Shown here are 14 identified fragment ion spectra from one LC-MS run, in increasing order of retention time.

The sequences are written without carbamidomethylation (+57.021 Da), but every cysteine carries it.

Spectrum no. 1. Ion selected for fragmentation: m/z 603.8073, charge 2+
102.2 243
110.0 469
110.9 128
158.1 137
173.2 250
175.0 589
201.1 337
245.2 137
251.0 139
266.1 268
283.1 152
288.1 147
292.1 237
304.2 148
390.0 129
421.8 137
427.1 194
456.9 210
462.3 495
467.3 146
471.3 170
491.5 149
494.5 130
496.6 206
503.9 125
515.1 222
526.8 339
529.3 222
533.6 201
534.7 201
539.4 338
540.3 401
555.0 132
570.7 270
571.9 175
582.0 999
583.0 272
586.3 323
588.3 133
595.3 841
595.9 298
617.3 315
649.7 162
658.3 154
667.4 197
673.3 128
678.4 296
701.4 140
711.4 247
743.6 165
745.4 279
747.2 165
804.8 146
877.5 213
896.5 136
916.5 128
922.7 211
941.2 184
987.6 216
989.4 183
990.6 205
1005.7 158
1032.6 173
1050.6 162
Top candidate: TVRGDTDTVSR
How sure: 90%
Other candidates: none close
Peak labels:
ion	m/z
y(1)	175.0
y(4)	462.3
y(6)	678.4
y(9)^2	503.9
b(2)	201.1
b(5)	529.3
b(7)	745.4
b(10)	1032.6
y(1)-17	158.1
y(2)-17	245.2
a(2)	173.2
p-18^2	595.3

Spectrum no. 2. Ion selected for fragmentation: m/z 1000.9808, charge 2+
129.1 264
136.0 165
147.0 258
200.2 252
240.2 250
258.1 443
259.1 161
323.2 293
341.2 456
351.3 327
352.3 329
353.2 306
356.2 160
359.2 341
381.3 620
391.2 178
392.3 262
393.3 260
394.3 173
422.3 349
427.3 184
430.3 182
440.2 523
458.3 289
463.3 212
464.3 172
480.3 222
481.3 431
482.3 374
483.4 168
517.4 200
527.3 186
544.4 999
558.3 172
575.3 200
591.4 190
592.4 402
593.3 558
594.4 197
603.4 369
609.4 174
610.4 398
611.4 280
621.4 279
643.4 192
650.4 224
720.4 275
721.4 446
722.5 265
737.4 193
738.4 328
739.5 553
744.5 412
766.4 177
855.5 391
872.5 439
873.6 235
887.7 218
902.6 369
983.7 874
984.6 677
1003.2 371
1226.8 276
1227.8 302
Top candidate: NLQASSSSPEKPEESPASR
How sure: 90%
Other candidates: none close
Peak labels:
ion	m/z
y(4)	430.3
y(5)	517.4
y(14)^2	744.5
y(17)^2	887.7
b(3)	356.2
b(4)	427.3
a(2)	200.2
y(8) or b(9)	872.5
y(11) or b(12)	1226.8

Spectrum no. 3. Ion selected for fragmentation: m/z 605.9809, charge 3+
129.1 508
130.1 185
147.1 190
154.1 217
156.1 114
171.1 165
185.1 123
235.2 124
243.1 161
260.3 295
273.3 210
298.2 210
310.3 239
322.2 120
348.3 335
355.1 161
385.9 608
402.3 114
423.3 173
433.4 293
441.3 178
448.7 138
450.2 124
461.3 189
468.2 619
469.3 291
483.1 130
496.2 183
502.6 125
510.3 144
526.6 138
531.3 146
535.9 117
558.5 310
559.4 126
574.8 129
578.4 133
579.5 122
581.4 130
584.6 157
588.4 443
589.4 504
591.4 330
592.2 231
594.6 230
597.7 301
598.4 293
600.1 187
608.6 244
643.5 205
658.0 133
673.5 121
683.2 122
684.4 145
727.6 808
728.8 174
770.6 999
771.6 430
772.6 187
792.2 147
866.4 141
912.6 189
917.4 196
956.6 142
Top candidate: SM[+15.9949]KPASAGGGGEPDGLLKK
How sure: 99%
Other candidates: none close
Peak labels:
ion	m/z
y(1)	147.1
y(5)	558.5
y(6)	673.5
y(7)	770.6
y(7)^2	385.9
y(9)	956.6
y(11)^2	535.9
y(14)^2	643.5
y(16)^2	727.6
b(2)	235.2
b(5)	531.3
b(9)^2	402.3
b(11)	917.4
y(1)-18	129.1
y(5)+i	559.4

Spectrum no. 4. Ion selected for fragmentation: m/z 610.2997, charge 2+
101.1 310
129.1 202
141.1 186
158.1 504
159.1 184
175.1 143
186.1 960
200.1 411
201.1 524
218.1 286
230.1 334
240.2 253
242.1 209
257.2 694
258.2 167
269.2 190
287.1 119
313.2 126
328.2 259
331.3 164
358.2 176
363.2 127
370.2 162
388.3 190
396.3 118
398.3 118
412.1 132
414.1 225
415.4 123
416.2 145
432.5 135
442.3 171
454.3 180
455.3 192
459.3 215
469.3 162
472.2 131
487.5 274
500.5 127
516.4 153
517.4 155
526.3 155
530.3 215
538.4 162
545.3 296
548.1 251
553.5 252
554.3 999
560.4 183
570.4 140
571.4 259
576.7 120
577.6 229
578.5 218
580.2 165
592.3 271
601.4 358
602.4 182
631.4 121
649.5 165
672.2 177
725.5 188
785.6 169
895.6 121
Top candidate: NAAASGVTATGTQA
How sure: 99%
Other candidates: none close
Peak labels:
ion	m/z
y(2)	218.1
y(7)	649.5
b(2)	186.1
b(3)	257.2
b(4)	328.2
b(5)	415.4
b(6)	472.2
b(7)	571.4
y(2)-18	200.1
y(4)-18	358.2
y(6)-18	530.3
b(3)-17	240.2
b(5)-17	398.3
b(6)-18	454.3
b(6)-17	455.3
a(2)	158.1
p-18^2	601.4

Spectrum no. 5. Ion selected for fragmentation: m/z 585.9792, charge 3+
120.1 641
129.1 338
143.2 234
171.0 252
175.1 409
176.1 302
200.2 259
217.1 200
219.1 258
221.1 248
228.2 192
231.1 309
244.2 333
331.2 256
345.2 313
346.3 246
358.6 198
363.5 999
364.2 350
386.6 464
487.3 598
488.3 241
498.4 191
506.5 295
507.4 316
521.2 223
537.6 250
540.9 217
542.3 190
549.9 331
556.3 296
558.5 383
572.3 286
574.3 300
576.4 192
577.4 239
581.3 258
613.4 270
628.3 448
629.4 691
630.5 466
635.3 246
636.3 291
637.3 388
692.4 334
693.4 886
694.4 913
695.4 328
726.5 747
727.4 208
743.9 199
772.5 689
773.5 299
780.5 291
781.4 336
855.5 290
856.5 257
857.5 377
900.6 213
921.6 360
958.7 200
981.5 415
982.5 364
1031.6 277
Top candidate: QSLTEVSPAAPTSSKPR
How sure: 90%
Other candidates: none close
Peak labels:
ion	m/z
y(1)	175.1
y(4)	487.3
y(4)^2	244.2
y(5)	574.3
y(7)	772.5
y(10)^2	506.5
y(11)^2	549.9
b(13)^2	635.3
y(5)-18	556.3
b(5)-17	542.3
y(4)+i	488.3
y(7)+i	773.5

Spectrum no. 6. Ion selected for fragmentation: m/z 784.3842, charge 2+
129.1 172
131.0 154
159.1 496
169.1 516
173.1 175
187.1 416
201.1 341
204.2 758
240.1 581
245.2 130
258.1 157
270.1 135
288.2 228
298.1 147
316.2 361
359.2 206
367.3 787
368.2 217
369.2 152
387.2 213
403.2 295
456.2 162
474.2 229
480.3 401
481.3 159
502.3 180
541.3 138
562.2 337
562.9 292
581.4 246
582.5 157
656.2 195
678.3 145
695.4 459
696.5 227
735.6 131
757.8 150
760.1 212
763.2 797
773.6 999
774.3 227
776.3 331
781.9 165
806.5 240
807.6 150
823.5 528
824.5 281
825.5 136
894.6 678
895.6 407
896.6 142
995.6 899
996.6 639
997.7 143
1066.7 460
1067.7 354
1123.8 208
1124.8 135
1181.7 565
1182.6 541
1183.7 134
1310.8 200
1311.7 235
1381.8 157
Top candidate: VSAEDATAQNTLYGK
How sure: 99%
Other candidates: none close
Peak labels:
ion	m/z
y(2)	204.2
y(3)	367.3
y(4)	480.3
y(5)	581.4
y(6)	695.4
y(7)	823.5
y(8)	894.6
y(9)	995.6
y(10)	1066.7
y(11)	1181.7
y(12)	1310.8
y(13)	1381.8
b(2)	187.1
b(3)	258.1
b(4)	387.2
b(5)	502.3
y(1)-18	129.1
y(6)-17	678.3
y(7)-17	806.5
y(7)-18^2	403.2
b(2)-18	169.1
a(2)	159.1
a(4)	359.2
a(5)	474.2
b(7)-18 or y(12)^2	656.2
p-17^2	776.3
y(3)+i	368.2
y(4)+i	481.3
y(6)+i	696.5
y(7)-17+i	807.6
y(7)+i	824.5
y(8)+i	895.6
y(9)+i	996.6
y(10)+i	1067.7

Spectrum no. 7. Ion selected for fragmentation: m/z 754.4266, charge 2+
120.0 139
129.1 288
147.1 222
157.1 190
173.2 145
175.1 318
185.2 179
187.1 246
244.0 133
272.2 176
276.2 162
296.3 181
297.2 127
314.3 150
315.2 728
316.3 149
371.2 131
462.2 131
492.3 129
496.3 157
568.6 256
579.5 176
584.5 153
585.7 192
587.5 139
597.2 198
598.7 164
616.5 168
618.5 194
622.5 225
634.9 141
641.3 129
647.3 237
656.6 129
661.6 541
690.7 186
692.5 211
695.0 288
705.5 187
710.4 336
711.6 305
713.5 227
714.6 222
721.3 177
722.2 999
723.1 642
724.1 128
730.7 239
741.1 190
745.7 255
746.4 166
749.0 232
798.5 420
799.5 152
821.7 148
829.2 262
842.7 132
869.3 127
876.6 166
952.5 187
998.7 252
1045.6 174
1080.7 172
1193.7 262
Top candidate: TLGTHSLPTTALPAK
How sure: 99%
Other candidates: none close
Peak labels:
ion	m/z
y(1)	147.1
y(3)	315.2
y(8)	798.5
y(10)	998.7
y(11)^2	568.6
b(3)	272.2
b(7)	710.4
b(11)	1080.7
b(12)	1193.7
y(1)-18	129.1
b(5)-18	492.3
b(7)-18	692.5
a(2)	187.1
p-18^2	745.7
y(8)+i	799.5

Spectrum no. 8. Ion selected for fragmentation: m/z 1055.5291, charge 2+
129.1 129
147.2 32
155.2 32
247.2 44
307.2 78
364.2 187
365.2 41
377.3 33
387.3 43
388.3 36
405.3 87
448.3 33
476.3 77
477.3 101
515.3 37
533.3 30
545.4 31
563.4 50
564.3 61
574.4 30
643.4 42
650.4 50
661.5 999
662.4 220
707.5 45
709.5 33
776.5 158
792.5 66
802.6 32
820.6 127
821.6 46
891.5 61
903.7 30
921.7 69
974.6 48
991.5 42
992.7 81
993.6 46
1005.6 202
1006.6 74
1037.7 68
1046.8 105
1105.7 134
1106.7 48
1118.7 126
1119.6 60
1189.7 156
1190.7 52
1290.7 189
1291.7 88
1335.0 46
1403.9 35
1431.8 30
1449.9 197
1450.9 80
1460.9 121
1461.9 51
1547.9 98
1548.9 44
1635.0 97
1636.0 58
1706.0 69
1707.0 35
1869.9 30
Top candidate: KLYASSGLTAINDDPSLGCK
How sure: 99%
Other candidates: none close
Peak labels:
ion	m/z
y(1)	147.2
y(2)	307.2
y(3)	364.2
y(4)	477.3
y(5)	564.3
y(6)	661.5
y(7)	776.5
y(8)	891.5
y(9)	1005.6
y(10)	1118.7
y(11)	1189.7
y(12)	1290.7
y(13)	1403.9
y(14)	1460.9
y(15)	1547.9
y(16)	1635.0
y(17)	1706.0
y(19)^2	991.5
b(3)	405.3
b(4)	476.3
b(5)	563.4
b(6)	650.4
b(7)	707.5
b(8)	820.6
b(9)	921.7
b(10)	992.7
b(11)	1105.7
b(13)	1335.0
b(14)	1449.9
y(1)-18	129.1
y(6)-18	643.4
b(3)-18	387.3
b(5)-18	545.4
b(8)-18	802.6
b(9)-18	903.7
b(10)-18	974.6
b(14)-18	1431.8
a(3)	377.3
a(4)	448.3
a(8)	792.5
p-18^2	1046.8
y(3)+i	365.2
y(6)+i	662.4
b(8)+i	821.6
b(10)+i	993.6
y(9)+i	1006.6
b(11)+i	1106.7
y(10)+i	1119.6
y(11)+i	1190.7
y(12)+i	1291.7
b(14)+i	1450.9
y(14)+i	1461.9
y(15)+i	1548.9
y(16)+i	1636.0
y(17)+i	1707.0

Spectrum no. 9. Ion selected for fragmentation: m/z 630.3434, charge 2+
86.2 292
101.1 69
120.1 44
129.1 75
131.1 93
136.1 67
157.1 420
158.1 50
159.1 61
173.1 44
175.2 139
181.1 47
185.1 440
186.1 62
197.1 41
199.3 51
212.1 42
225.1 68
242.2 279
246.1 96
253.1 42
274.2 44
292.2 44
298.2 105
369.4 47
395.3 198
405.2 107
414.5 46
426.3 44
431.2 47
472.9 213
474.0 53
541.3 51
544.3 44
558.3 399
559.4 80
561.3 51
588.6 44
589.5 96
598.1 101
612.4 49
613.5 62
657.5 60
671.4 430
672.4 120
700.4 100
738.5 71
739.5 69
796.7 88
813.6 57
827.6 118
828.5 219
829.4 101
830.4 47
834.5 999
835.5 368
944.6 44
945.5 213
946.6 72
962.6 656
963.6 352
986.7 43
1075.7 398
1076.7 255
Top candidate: AIIQYIYGYR
How sure: 99%
Other candidates: none close
Peak labels:
ion	m/z
y(1)	175.2
y(3)	395.3
y(4)	558.3
y(5)	671.4
y(6)	834.5
y(7)	962.6
y(8)	1075.7
b(2)	185.1
b(3)	298.2
b(4)	426.3
b(5)	589.5
y(4)-17	541.3
y(7)-18	944.6
y(7)-17	945.5
a(2)	157.1
imm L/I	86.2
imm Y	136.1
y(4)+i	559.4
y(5)+i	672.4
y(6)+i	835.5
y(7)-17+i	946.6
y(7)+i	963.6
y(8)+i	1076.7

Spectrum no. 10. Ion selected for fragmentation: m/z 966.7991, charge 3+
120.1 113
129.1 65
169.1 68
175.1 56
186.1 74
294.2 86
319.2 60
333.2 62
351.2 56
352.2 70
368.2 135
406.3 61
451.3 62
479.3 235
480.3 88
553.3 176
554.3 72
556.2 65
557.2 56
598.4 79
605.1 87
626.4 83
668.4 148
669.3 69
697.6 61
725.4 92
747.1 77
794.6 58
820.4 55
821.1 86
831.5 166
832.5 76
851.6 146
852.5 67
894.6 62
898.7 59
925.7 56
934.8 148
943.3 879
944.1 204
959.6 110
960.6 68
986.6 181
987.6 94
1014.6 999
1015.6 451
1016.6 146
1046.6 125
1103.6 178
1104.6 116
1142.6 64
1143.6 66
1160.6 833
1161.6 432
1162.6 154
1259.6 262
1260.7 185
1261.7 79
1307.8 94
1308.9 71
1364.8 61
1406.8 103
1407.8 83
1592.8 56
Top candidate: AAQTALTHGYPPVGQFVGGSQYDFSGSR
How sure: 99%
Other candidates: none close
Peak labels:
ion	m/z
y(1)	175.1
y(3)	319.2
y(4)	406.3
y(5)	553.3
y(6)	668.4
y(7)	831.5
y(8)	959.6
y(9)	1046.6
y(10)	1103.6
y(11)	1160.6
y(12)	1259.6
y(13)	1406.8
y(17)^2	894.6
y(18)^2	943.3
b(8)	794.6
b(9)	851.6
b(10)	1014.6
b(12)^2	605.1
b(13)	1307.8
b(14)	1364.8
b(15)^2	747.1
b(16)^2	820.4
b(18)^2	898.7
y(11)-18	1142.6
y(11)-17	1143.6
a(10)	986.6
imm F	120.1
y(5)+i	554.3
y(6)+i	669.3
y(7)+i	832.5
b(9)+i	852.5
y(8)+i	960.6
b(10)+i	1015.6
y(10)+i	1104.6
y(11)+i	1161.6
y(12)+i	1260.7
b(13)+i	1308.9
y(13)+i	1407.8

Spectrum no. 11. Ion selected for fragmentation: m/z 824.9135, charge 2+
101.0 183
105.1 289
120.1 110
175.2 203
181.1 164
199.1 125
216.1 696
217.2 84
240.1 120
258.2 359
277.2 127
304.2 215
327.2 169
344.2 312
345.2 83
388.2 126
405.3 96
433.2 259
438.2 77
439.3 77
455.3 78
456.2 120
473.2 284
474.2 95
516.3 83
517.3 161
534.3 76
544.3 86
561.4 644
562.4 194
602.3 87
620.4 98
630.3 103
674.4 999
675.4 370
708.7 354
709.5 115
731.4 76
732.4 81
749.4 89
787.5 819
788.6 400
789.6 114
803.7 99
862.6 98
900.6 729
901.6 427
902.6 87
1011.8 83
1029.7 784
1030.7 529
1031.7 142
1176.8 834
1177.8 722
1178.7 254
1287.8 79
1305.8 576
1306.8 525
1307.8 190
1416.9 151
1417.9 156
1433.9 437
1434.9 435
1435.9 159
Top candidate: SQQEFELLLQEER
How sure: 99%
Other candidates: none close
Peak labels:
ion	m/z
y(1)	175.2
y(2)	304.2
y(3)	433.2
y(4)	561.4
y(5)	674.4
y(6)	787.5
y(7)	900.6
y(8)	1029.7
y(9)	1176.8
y(10)	1305.8
y(11)	1433.9
b(2)	216.1
b(3)	344.2
b(4)	473.2
b(5)	620.4
b(6)	749.4
b(7)	862.6
y(4)-17	544.3
y(10)-18	1287.8
y(11)-17	1416.9
b(2)-17	199.1
b(3)-17	327.2
b(4)-18	455.3
b(4)-17	456.2
b(5)-18	602.3
b(6)-18	731.4
b(6)-17	732.4
imm F	120.1
b(4)+i	474.2
y(4)+i	562.4
y(5)+i	675.4
y(6)+i	788.6
y(7)+i	901.6
y(8)+i	1030.7
y(9)+i	1177.8
y(10)+i	1306.8
y(11)-17+i	1417.9
y(11)+i	1434.9

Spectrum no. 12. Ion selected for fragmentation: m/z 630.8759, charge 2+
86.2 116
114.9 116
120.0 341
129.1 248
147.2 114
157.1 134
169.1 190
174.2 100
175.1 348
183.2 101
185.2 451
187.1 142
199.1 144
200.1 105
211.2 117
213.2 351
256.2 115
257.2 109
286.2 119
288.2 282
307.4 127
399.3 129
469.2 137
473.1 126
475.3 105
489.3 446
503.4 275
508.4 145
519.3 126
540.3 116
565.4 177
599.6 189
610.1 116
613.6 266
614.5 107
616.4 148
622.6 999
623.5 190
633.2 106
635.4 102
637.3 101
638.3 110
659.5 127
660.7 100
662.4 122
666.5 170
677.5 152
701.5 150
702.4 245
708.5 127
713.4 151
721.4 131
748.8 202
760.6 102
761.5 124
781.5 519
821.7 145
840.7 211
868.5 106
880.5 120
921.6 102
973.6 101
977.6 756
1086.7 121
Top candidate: RLSLENFLLR
How sure: 90%
Other candidates: none close
Peak labels:
ion	m/z
y(1)	175.1
y(2)	288.2
y(5)	662.4
b(6)	713.4
b(8)	973.6
b(9)	1086.7
y(1)-18	157.1
a(1)	129.1
imm L/I	86.2
imm F	120.0

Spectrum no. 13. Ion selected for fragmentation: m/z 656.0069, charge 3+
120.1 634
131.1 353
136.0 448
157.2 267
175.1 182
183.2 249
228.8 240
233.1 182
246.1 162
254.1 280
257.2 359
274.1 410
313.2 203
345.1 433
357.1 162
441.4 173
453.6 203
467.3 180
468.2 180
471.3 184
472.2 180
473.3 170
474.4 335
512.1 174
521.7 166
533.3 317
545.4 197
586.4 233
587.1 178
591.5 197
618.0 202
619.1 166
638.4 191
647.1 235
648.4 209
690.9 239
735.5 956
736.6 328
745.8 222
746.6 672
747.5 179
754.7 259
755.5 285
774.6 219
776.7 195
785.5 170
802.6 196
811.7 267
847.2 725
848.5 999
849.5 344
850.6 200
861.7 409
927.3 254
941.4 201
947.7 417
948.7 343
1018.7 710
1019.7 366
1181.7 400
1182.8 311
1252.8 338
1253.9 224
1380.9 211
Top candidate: LCAIQQAYAVLSDETKR
How sure: 99%
Other candidates: none close
Peak labels:
ion	m/z
y(1)	175.1
y(4)	533.3
y(5)	648.4
y(6)	735.5
y(7)	848.5
y(8)	947.7
y(8)^2	474.4
y(9)	1018.7
y(10)	1181.7
y(10)^2	591.5
y(11)	1252.8
y(12)	1380.9
y(12)^2	690.9
y(14)^2	811.7
y(15)^2	847.2
y(16)^2	927.3
b(2)	274.1
b(3)	345.1
b(5)	586.4
b(7)	785.5
y(1)-18	157.2
y(11)-18^2	618.0
y(14)-18^2	802.6
imm Y	136.0
y(6)+i	736.6
y(7)+i	849.5
y(9)+i	1019.7
y(10)+i	1182.8
y(11)+i	1253.9

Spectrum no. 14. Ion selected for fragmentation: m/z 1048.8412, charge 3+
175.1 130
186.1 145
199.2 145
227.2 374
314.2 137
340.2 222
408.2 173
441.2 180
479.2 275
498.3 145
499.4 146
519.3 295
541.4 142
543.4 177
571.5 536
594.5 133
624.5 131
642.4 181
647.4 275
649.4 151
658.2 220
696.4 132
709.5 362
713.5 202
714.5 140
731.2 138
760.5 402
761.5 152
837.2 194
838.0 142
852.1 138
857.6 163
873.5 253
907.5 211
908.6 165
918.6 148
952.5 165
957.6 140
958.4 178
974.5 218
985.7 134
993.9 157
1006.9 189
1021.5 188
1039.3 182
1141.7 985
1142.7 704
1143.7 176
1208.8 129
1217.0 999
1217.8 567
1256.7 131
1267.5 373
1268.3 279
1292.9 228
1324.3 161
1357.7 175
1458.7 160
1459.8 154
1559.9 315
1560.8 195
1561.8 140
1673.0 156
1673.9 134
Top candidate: ANSPELTPEEYQLLTTTDPHFLQSAEGR
How sure: 99%
Other candidates: none close
Peak labels:
ion	m/z
y(1)	175.1
y(5)	519.3
y(6)	647.4
y(7)	760.5
y(8)	907.5
y(10)	1141.7
y(10)^2	571.5
y(11)	1256.7
y(12)	1357.7
y(13)	1458.7
y(14)	1559.9
y(15)	1673.0
y(15)^2	837.2
y(17)^2	957.6
y(18)^2	1039.3
y(21)^2	1217.0
y(22)^2	1267.5
b(5)	499.4
b(7)	713.5
b(6)-18	594.5
b(7)-17	696.4
y(7)+i	761.5
y(10)+i	1142.7
y(13)+i	1459.8
y(14)+i	1560.8
y(15)+i	1673.9

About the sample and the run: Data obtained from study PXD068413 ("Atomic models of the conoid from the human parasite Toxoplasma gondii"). Organism: Toxoplasma gondii. The proteins underwent trypsin digestion. The mass spectrometer used for acquisition was Orbitrap Eclipse. Fragment masses are of low resolution, good to about 0.5 m/z.